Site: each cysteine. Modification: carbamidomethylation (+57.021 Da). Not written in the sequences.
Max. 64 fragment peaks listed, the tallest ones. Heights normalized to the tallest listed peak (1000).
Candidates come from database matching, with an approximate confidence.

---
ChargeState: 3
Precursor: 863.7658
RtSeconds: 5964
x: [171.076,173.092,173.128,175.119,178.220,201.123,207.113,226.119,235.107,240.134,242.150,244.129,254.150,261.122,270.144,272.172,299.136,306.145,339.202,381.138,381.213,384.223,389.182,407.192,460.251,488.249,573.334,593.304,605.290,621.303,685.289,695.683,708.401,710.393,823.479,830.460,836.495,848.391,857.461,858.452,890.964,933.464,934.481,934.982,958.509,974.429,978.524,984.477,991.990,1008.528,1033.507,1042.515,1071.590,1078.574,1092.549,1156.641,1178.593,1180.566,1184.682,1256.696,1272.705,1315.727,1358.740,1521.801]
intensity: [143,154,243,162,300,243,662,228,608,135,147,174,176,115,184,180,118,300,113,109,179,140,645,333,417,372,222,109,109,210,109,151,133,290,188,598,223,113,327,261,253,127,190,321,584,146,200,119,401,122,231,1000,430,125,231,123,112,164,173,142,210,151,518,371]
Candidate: SFATVTDSTSAYSSLLTFHLSTPR, confident
Modifications: none
Elemental formula: C115H177N29O39
Share of listed intensity explained: 60%
Precursor neutral mass: 2588.276 Da
Stretches of unproven order: S1-F2, T9-A11, S21-T22
Peak assignments: [(175.12, "y1"), (272.17, "y2"), (460.25, "y4"), (573.33, "y5"), (710.39, "y6"), (857.46, "y7"), (958.51, "y8"), (1071.59, "y9"), (1184.68, "y10"), (1358.74, "y12"), (1521.80, "y13"), (890.96, "y16++"), (934.48, "y17++"), (991.99, "y18++"), (1042.52, "y19++"), (235.11, "b2"), (306.15, "b3"), (407.19, "b4"), (1033.51, "y19-H2O++"), (389.18, "b4-H2O"), (488.25, "b5-H2O"), (207.11, "a2"), (173.09, "internal AT"), (173.13, "internal TV-CO"), (201.12, "internal TV"), (934.98, "y17++ iso1")]

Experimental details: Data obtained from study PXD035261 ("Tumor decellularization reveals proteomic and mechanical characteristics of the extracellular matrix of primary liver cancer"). The sample was obtained from Homo sapiens. The digest was prepared with trypsin. Acquired on Orbitrap Fusion Lumos with HCD.